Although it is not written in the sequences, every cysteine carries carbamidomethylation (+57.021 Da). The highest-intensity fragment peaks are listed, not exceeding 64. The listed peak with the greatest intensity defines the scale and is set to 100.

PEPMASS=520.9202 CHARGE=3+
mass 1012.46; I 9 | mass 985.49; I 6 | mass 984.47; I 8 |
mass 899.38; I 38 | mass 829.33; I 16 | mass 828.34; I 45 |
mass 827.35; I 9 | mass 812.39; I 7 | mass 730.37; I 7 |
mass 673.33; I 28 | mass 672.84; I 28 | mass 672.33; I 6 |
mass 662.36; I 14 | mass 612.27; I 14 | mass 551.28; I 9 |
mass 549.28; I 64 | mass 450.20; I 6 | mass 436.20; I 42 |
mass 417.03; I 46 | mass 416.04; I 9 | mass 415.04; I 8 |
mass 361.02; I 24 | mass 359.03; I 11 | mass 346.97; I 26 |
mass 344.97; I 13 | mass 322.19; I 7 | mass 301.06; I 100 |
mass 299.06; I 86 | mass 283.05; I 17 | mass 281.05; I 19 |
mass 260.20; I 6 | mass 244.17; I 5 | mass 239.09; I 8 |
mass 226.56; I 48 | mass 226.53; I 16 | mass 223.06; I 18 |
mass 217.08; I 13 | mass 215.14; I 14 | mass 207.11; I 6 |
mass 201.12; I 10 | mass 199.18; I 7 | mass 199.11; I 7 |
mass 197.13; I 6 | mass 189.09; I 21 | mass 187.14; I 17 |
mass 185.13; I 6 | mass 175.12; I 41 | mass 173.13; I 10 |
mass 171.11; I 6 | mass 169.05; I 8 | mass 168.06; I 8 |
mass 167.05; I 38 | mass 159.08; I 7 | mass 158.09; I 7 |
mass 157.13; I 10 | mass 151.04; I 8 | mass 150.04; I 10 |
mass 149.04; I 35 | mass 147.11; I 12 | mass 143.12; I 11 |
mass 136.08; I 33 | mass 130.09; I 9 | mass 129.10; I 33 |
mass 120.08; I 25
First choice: SEGRPGEDAILTCR
Confidence: 0.90
Formula: C62H105N21O24S
Calculated monoisotopic mass: 1559.7362 Da
Error: +1.6 ppm
Bond coverage: 6 of 13
Neutral mass: 1559.739 Da
Residues the ladder does not order: S1-E2, G3-D8, T12-C13
Peak annotations:
y1	175.12
y3	436.20
y4	549.28
y5	662.36
y12^2	672.84
b2	217.08
b8	828.34
b9	899.38
b9^2	450.20
b10	1012.46
y1-NH3	158.09
a2	189.09
a10	984.47
y12^2 iso1	673.33

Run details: The sample: material: tomb wall material. Protease used: trypsin. Instrument and fragmentation method: Orbitrap Exploris 480, HCD.